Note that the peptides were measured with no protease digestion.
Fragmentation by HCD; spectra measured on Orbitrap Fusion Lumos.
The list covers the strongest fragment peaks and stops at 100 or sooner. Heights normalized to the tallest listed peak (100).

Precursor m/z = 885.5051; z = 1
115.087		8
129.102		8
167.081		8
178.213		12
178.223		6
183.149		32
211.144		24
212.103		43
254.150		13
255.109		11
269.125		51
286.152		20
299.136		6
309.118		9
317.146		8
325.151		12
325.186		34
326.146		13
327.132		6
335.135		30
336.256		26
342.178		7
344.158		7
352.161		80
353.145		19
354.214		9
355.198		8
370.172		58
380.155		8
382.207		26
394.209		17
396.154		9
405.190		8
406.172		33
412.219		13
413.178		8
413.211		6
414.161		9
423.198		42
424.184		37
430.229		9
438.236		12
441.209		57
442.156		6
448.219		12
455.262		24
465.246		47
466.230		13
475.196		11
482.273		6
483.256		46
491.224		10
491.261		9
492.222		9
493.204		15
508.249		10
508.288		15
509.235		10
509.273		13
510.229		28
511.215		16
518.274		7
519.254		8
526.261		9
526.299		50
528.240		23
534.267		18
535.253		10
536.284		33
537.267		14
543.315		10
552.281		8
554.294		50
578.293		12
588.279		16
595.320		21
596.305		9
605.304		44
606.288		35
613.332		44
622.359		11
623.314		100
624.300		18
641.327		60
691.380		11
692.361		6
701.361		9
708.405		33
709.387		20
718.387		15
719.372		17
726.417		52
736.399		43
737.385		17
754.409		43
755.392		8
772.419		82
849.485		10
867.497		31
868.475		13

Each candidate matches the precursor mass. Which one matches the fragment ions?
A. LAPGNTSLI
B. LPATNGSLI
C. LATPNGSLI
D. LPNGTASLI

D
Matched fragment ions of the b and y series: 4 for A, 5 for B, 4 for C and 8 for D.

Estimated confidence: 99%
Identified fragments:
* 772.419 = y8
* 211.144 = b2
* 325.186 = b3
* 382.207 = b4
* 483.256 = b5
* 554.294 = b6
* 641.327 = b7
* 754.409 = b8
* 543.315 = y6-H2O
* 755.392 = y8-NH3
* 465.246 = b5-H2O
* 466.230 = b5-NH3
* 536.284 = b6-H2O
* 537.267 = b6-NH3
* 623.314 = b7-H2O
* 624.300 = b7-NH3
* 736.399 = b8-H2O
* 737.385 = b8-NH3
* 183.149 = a2
* 354.214 = a4
* 455.262 = a5
* 526.299 = a6
* 613.332 = a7
* 726.417 = a8
* 867.497 = precursor-H2O
* 868.475 = precursor-NH3
* 269.125 = internal-PNG
* 317.146 = internal-GTAS
* 344.158 = internal-NGTA
* 370.172 = internal-PNGT
* 441.209 = internal-PNGTA
* 528.240 = internal-PNGTAS